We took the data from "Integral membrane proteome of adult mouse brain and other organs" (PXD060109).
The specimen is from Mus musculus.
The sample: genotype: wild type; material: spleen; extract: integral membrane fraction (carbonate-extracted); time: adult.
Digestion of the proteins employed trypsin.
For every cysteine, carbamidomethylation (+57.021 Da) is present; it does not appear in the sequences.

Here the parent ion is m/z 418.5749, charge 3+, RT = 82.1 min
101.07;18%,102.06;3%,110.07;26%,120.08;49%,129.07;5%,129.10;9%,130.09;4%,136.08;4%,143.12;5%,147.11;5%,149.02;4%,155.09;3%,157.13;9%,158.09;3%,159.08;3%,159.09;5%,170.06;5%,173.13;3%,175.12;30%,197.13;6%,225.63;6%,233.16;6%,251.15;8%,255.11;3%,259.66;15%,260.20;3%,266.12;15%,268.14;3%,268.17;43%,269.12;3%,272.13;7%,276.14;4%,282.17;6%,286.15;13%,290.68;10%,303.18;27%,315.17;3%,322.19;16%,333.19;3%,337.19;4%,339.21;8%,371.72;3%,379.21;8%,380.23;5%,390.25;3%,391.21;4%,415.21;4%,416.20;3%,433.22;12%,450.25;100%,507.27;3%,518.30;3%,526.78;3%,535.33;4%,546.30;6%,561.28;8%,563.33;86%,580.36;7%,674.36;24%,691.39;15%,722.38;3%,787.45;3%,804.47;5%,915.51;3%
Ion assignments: imm(Q) 101.07; imm(H) 110.07; imm(F) 120.08; a2 157.13; y1-NH3 158.09; y1 175.12; b4(2+) 225.63; internal LH 251.15; internal HQ 266.12; internal FQ 276.14; b5(2+) 282.17; y2-NH3 286.15; y2 303.18; b3 322.19; b6-H2O(2+) 337.19; internal LHQ 379.21; b4-NH3 433.22; b4 450.25; internal HQLQ 507.27; y8-NH3(2+) 526.78; b5-NH3 546.30; b5 563.33; b6-NH3 674.36; b6 691.39; b7-NH3 787.45; b7 804.47; y7-NH3 915.51
Top candidate: ALHQLQLFQR
Probability: 99%
Modifications: none | Molecular formula: C57H92N18O14 | Calculated mass: 1252.7040 Da | Precursor error: -0.9 ppm | Matched intensity: 70% | Bond coverage: 7 of 9 | Protein: Sialoadhesin (Siglec1, Q62230) | Protein positions: 1630-1639 | Order taken from the database: A1-H3